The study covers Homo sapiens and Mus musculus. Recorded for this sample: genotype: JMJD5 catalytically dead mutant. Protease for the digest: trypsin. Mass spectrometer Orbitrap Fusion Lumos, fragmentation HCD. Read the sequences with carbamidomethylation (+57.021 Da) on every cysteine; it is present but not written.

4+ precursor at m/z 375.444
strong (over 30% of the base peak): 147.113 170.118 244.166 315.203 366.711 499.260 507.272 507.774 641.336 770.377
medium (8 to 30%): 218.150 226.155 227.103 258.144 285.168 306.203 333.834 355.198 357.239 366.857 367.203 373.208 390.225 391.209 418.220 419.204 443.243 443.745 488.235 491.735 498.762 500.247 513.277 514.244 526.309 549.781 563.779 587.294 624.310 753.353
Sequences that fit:
1. (carb)-RSEGGHRGFVPEK: 25%
2. none of these: 75%
Measured neutral mass: 1497.747 Da
Assigned peaks: 147.113 y1; 258.144 y2-H2O; 355.198 y3-H2O; 373.208 y3; 514.244 b9²⁺; 563.779 b10²⁺